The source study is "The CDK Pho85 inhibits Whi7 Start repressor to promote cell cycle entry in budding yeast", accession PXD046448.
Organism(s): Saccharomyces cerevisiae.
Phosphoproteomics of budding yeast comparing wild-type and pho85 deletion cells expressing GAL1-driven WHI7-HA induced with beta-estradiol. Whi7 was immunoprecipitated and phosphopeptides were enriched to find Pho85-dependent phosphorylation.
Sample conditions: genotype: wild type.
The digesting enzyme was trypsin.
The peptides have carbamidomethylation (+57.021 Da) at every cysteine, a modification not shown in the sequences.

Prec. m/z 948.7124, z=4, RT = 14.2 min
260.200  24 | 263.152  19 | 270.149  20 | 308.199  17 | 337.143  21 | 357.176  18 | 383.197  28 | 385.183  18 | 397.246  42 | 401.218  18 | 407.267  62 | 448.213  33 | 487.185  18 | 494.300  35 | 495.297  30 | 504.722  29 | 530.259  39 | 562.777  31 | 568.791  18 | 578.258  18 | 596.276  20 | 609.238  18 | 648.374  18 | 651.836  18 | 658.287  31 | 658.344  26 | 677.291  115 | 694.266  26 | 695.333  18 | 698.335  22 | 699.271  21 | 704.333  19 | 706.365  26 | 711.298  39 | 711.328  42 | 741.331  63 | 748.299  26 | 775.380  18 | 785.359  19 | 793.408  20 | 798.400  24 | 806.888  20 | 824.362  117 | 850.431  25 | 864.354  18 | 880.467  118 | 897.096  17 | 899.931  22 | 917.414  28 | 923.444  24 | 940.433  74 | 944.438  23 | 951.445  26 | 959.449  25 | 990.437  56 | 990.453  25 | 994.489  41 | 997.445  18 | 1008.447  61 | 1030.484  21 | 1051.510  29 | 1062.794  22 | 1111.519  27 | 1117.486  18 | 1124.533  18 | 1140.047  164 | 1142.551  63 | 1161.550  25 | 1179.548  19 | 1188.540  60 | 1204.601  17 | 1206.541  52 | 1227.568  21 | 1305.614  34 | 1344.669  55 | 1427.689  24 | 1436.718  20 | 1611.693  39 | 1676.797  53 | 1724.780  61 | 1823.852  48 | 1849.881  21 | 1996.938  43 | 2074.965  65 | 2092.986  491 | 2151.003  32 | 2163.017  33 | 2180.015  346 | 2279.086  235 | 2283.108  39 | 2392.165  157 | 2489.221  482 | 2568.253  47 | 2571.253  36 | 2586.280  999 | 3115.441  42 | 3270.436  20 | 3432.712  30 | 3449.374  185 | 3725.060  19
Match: SKNAEM[Oxidation]FPSPTPPLVSPTAVIEEENDDSVREFSR
Match confidence: fairly high
Competing matches: none found
Elemental formula: C163H255N43O59S
Calculated mass: 3790.7996 Da
Explained intensity: 68%
Source protein: Protein SRL3 (SRL3, P36167)
Residues: 90-123
Assigned peaks: y(7) at 880.467 | y(13) at 1611.693 | y(14) at 1724.780 | y(15) at 1823.852 | y(18) at 2092.986 | y(18)^3 at 698.335 | y(19) at 2180.015 | y(20) at 2279.086 | y(20)^2 at 1140.047 | y(21) at 2392.165 | y(22) at 2489.221 | y(23) at 2586.280 | b(4) at 401.218 | b(5) at 530.259 | b(6) at 677.291 | b(7) at 824.362 | b(9) at 1008.447 | b(9)^2 at 504.722 | b(11) at 1206.541 | b(16)^2 at 850.431 | b(24) at 2568.253 | y(18)-H2O at 2074.965 | y(26)-NH3^2 at 1427.689 | b(9)-H2O at 990.437 | b(11)-CH4SO at 1142.551 | b(11)-H2O at 1188.540 | b(15)-NH3^2 at 798.400 | int PPL at 308.199 | int SPTA at 357.176 | int PSPT at 383.197 | int PLVS at 397.246 | int PPLV at 407.267 | int PPLVS at 494.300